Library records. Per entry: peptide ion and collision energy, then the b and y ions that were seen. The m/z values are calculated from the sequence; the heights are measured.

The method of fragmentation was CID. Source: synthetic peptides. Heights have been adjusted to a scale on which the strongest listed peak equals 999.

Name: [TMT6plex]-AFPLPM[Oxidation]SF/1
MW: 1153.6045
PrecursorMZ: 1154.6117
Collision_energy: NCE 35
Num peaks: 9
448.276 190 b2
497.206 140 y4
545.328 40 b3
658.413 430 b4
707.343 140 y6
755.465 10 b5
854.412 150 y7
902.501 50 b6
989.533 999 b7

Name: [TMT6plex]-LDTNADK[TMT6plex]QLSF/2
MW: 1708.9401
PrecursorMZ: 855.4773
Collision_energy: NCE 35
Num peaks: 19
343.254 140 b1
458.281 709 b2
559.329 80 b3
576.317 30 y8++
608.851 220 b7++
672.880 649 b8++
673.372 529 b4
729.422 999 b9++
744.409 170 b5
772.938 829 b10++
851.519 20 y5
859.436 350 b6
966.546 120 y6
1037.583 100 y7
1151.626 100 y8
1216.694 20 b7
1252.673 559 y9
1344.752 20 b8
1367.700 210 y10

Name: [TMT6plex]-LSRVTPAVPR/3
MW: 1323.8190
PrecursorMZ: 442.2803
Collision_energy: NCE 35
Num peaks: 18
175.119 95 y1
270.169 238 y5++
272.172 95 y2
293.697 452 b3++
320.692 95 y6++
343.254 95 b1
371.240 238 y3
393.755 119 b5++
430.286 95 b2
477.800 333 b7++
491.793 95 y9++
527.335 999 b8++
539.330 738 y5
575.861 190 b9++
586.387 357 b3
640.378 119 y6
739.446 119 y7
954.593 48 b7

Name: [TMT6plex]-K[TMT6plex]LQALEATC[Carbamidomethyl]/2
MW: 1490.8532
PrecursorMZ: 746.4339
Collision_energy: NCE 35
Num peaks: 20
280.096 50 y2
351.133 30 y3
450.308 160 b4++
480.176 50 y4
506.850 190 b5++
571.371 939 b6++
587.428 90 b1
593.260 50 y5
606.889 999 b7++
657.413 709 b8++
664.297 40 y6
700.512 90 b2
792.356 10 y7
828.571 90 b3
899.608 100 b4
905.440 270 y8
1012.692 100 b5
1141.734 130 b6
1212.772 100 b7
1313.819 30 b8

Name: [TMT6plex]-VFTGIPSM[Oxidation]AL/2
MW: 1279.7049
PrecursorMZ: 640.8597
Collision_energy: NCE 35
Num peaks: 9
329.239 10 b1
476.307 10 b2
534.259 789 y5
577.355 20 b3
704.365 10 y7
747.460 999 b5
931.545 10 b7
952.481 10 y9
1078.580 20 b8

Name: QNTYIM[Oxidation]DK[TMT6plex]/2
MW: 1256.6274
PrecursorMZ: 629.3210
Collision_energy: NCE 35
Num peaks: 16
243.109 19 b2
344.156 16 b3
376.276 197 y1
457.746 43 y5++
491.303 189 y2
507.220 40 b4
508.270 67 y6++
565.292 51 y7++
620.304 999 b5
638.338 266 y3
751.422 186 y4
767.339 19 b6
882.366 32 b7
914.485 56 y5
1015.533 43 y6
1129.576 3 y7

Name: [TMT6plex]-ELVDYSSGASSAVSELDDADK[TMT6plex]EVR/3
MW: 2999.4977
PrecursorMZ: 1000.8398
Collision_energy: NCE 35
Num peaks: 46
359.213 82 b1
380.748 265 y4++
472.297 122 b2
473.780 428 y6++
531.293 510 y7++
571.365 122 b3
588.807 61 y8++
645.349 184 y9++
686.392 652 b4
753.386 41 y11++
760.488 122 y4
802.920 61 y12++
838.439 102 y13++
849.456 184 b5
875.515 61 y5
881.955 61 y14++
925.471 184 y15++
936.488 163 b6
946.552 428 y6
960.989 163 y16++
989.500 61 y17++
1023.520 41 b7
1033.016 122 y18++
1061.579 122 y7
1076.532 204 y19++
1080.541 61 b8
1151.578 122 b9
1158.064 999 y20++
1176.606 184 y8
1215.577 224 y21++
1238.610 102 b10
1265.111 184 y22++
1289.690 41 y9
1299.645 82 b21++
1321.653 347 y23++
1325.642 41 b11
1364.166 449 b22++
1396.679 41 b12
1413.700 306 b23++
1418.732 41 y10
1495.748 61 b13
1505.765 143 y11
1604.833 41 y12
1711.822 41 b15
1824.906 20 b16
1939.933 143 b17

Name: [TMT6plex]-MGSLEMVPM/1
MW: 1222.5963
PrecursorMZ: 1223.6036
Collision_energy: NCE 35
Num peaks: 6
505.264 10 b3
618.348 20 b4
747.391 110 b5
878.431 360 b6
977.500 999 b7
1074.552 20 b8

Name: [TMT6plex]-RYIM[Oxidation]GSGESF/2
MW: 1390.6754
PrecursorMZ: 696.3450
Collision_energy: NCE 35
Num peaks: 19
253.118 60 y2
382.161 20 y3
386.271 50 b1
477.257 40 b6++
505.768 40 b7++
526.214 40 y5
549.335 320 b2
570.289 390 b8++
583.236 70 y6
613.805 999 b9++
662.419 70 b3
730.271 20 y7
809.454 40 b4
866.476 10 b5
953.508 20 b6
1006.419 10 y9
1010.529 20 b7
1139.572 50 b8
1226.604 80 b9

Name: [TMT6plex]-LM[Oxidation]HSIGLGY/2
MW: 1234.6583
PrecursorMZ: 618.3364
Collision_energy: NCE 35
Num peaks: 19
182.081 10 y1
239.103 80 y2
343.254 40 b1
352.187 20 y3
357.694 100 b4++
409.208 50 y4
414.236 100 b5++
442.747 999 b6++
490.290 70 b2
499.289 500 b7++
522.292 60 y5
527.799 719 b8++
609.324 270 y6
627.349 80 b3
714.381 110 b4
746.383 20 y7
827.465 250 b5
884.486 90 b6
997.570 20 b7

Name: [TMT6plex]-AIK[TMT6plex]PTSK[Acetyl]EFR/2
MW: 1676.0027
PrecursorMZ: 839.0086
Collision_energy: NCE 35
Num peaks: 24
301.207 110 b1
322.187 290 y2
414.291 130 b2
451.230 20 y3
453.738 10 y7++
485.328 20 b5++
528.845 20 b6++
613.897 170 b7++
621.336 40 y4
632.367 130 y8++
678.419 410 b8++
688.909 430 y9++
708.367 110 y5
751.953 340 b9++
771.549 739 b3
809.415 909 y6
906.468 999 y7
969.650 50 b5
1056.682 40 b6
1226.787 80 b7
1263.726 240 y8
1355.830 460 b8
1376.810 210 y9
1502.898 150 b9